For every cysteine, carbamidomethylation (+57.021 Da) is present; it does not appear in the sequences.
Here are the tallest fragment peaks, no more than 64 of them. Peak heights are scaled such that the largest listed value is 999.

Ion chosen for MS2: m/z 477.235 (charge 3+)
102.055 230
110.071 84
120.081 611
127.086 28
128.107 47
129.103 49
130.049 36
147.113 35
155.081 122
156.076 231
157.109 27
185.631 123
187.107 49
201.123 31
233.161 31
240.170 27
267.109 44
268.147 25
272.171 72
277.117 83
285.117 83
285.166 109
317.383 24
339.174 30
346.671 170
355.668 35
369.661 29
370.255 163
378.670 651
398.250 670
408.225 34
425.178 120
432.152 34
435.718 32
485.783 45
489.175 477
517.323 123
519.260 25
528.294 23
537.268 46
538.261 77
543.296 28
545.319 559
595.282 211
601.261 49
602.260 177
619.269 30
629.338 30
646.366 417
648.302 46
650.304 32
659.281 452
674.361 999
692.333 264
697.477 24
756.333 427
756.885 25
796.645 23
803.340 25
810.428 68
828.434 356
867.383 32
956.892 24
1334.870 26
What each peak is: y1 +H = 156.08, y2 +E = 285.12, y3 +M[Oxidation] = 432.15, y4 +G = 489.18, y5 +L = 602.26, y6 +G = 659.28, y7 +P = 756.33, y7(2+) = 378.67, b2 +RQ = 285.17, b3 +I = 398.25, b4 +F = 545.32, b5 +E = 674.36, b7 +PG = 828.43, y2-H2O = 267.11, y4-CH4SO = 425.18, y5-CH4SO = 538.26, y6-CH4SO = 595.28, y7-CH4SO = 692.33, y7-CH4SO(2+) = 346.67, y7-H2O(2+) = 369.66, b4-NH3 = 528.29, b7-H2O = 810.43, a3 = 370.26, a4 = 517.32, a5 = 646.37, PG-CO internal = 127.09, PG internal = 155.08, FE internal = 277.12, PGLGM[Oxidation]E internal = 601.26, imm E = 102.06, imm H = 110.07, imm F = 120.08
Assignment: RQIFEPGLGM[Oxidation]EH, probability 99%
PTMs: oxidation on M10 | Monoisotopic mass: 1428.6820 Da | Matched intensity: 87% | Bonds covered: 10 of 11 | Protein: Calponin-1 (CNN1, P51911) | Order not shown by the fragments: R1-Q2

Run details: The biological material was derived from Homo sapiens. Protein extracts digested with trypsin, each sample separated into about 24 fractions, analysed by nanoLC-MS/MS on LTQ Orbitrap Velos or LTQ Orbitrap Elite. Spectra were acquired by HCD fragmentation.